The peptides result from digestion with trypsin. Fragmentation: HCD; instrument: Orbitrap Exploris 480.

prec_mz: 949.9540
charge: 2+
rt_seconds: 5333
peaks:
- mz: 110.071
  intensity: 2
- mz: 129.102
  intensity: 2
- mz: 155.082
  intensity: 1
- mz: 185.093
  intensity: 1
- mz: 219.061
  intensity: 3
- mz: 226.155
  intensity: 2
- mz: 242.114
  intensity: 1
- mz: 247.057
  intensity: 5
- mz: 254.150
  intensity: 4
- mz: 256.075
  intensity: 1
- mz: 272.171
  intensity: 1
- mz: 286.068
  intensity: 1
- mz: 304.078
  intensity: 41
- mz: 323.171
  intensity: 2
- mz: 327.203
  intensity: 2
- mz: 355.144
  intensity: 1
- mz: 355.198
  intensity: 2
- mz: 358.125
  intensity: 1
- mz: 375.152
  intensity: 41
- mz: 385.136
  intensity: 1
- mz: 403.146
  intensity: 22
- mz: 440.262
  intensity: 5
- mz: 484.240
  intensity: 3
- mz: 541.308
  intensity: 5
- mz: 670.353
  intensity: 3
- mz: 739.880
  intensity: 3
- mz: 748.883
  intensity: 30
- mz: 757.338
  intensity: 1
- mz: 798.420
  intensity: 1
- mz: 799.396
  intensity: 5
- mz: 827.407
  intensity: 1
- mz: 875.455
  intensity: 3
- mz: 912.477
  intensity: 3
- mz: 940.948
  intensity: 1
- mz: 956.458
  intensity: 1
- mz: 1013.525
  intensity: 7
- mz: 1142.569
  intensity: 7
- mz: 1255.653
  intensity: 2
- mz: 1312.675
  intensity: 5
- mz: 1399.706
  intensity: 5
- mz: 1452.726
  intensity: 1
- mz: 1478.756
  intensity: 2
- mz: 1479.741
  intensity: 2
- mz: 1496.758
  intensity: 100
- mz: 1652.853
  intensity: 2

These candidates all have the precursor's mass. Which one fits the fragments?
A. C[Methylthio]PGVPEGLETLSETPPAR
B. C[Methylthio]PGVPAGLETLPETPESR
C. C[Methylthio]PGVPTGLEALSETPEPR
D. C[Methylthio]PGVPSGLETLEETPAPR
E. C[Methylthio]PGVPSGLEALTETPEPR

D, sequence C[Methylthio]PGVPSGLETLEETPAPR.

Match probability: 99%
Annotation: 272.171 -> y2 | 440.262 -> y4 | 541.308 -> y5 | 670.353 -> y6 | 799.396 -> y7 | 912.477 -> y8 | 1013.525 -> y9 | 1142.569 -> y10 | 1255.653 -> y11 | 1312.675 -> y12 | 1399.706 -> y13 | 1496.758 -> y14 | 748.883 -> y14 2+ | 798.420 -> y15 2+ | 1652.853 -> y16 | 875.455 -> y17 2+ | 247.057 -> b2 | 304.078 -> b3 | 403.146 -> b4 | 757.338 -> b8 | 1478.756 -> y14-H2O | 1479.741 -> y14-NH3 | 739.880 -> y14-H2O 2+ | 286.068 -> b3-H2O | 385.136 -> b4-H2O | 219.061 -> a2 | 375.152 -> a4 | 940.948 -> parent-H2O 2+ | 155.082 -> internal PG | 185.093 -> internal PS | 242.114 -> internal PSG | 254.150 -> internal PGV | 355.198 -> internal PSGL | 484.240 -> internal PSGLE